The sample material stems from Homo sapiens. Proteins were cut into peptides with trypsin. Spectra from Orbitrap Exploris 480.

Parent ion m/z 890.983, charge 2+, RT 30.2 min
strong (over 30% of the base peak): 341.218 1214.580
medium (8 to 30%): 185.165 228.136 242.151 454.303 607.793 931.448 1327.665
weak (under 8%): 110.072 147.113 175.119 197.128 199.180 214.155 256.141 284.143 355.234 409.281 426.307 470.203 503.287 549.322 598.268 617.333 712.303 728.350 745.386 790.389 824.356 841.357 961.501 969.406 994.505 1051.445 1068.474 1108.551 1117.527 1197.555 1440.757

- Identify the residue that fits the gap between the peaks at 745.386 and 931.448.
  The match is glutamate (E) with carbamidomethylation: gap 186.062, residue mass 186.064.

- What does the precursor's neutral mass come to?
  1779.951 Da, calculated as (m/z − 1.00728) × 2.

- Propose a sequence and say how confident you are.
  IVQILPWE(cam)QNEQVK
Reliability: 90%
Alternative assignments: nothing close

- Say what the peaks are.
  1214.580  y9
341.218  b3
454.303  b4
1327.665  y10
242.151  internal QI
607.793  y9(2+)
185.165  a2
228.136  internal VQ
931.448  y7
1197.555  y9-NH3
745.386  y6
355.234  internal QIL
1117.527  y8
214.155  internal QI-CO
1440.757  y11
470.203  internal PWE(cam)
426.307  a4
147.113  y1
712.303  internal PWE(cam)QN
503.287  y4

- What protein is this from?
  Apolipoprotein B-100 (APOB, P04114), residues 577 to 590.